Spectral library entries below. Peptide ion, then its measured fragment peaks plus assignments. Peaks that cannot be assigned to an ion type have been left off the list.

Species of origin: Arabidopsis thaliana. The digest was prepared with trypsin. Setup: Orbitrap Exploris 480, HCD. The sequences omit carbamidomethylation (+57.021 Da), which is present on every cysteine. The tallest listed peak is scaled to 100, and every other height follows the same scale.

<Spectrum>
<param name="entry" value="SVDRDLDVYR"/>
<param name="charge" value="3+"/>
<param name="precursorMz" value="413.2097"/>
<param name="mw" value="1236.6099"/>
<mz>136.0735 158.0897 159.1106 175.1167 187.1051 321.1508 338.1776 387.1555 437.2455 468.7391 500.2375 526.2532 552.2664 573.2551 575.7883 665.3495 780.3794 801.3607</mz>
<intensity>21.8 5.6 100.0 22.5 10.8 7.9 18.5 8.4 32.1 23.4 7.1 73.0 18.8 7.7 13.6 5.0 9.7 7.4</intensity>
<ann>"Y immonium" "y1-NH3" "a2" "y1" "b2" "y2-NH3" "y2" "int. DRD" "y3" "y7++" "int. DRDL" "y8++" "y4" "b5" "y9++" "y5" "y6" "b7"</ann>
</Spectrum>
Conf.: 0.99

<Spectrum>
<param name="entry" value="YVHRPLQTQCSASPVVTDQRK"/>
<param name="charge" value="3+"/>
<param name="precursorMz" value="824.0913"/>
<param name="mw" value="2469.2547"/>
<mz>129.1008 185.0904 235.1420 431.2614 471.7651 515.2768 556.2905 562.2947 642.3142 647.3348 685.8221 721.3359 746.4045 756.3500 764.8651 845.4709 894.4783 942.5206 957.9664 1029.5592 1100.5923 1104.5505 1123.5701 1528.7073</mz>
<intensity>13.8 12.6 20.1 53.7 28.1 15.1 23.6 19.7 16.1 24.3 20.5 13.9 35.2 19.4 20.3 14.3 15.7 100.0 12.7 28.5 21.1 13.5 21.3 16.8</intensity>
<ann>"y1-H2O" "int. SP" "a2" "y3" "y8++" "y9++" "b4" "b9++" "b10++" "y5" "b11++" "b12++" "y6" "b13-NH3++" "b13++" "y7" "b7" "y8" "y17++" "y9" "y10" "y19++" "b9" "b13"</ann>
</Spectrum>
Conf.: 0.99

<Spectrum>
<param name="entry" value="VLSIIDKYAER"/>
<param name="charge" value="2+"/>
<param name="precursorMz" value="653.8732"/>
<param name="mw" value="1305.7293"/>
<mz>136.0733 173.1266 175.1161 185.1623 201.1203 213.1565 282.1775 300.1877 504.2722 538.2507 547.7853 604.3253 666.3451 781.3696 894.4499 1007.5283 1094.5658</mz>
<intensity>24.8 26.9 23.9 80.5 17.2 57.2 31.4 42.8 10.6 29.1 55.7 21.9 53.2 63.8 87.4 23.1 100.0</intensity>
<ann>"Y immonium" "int. LS-CO" "y1" "a2" "int. LS" "b2" "b3-H2O" "b3" "y8++" "y4" "y9++" "y10++" "y5" "y6" "y7" "y8" "y9"</ann>
</Spectrum>
Conf.: 0.99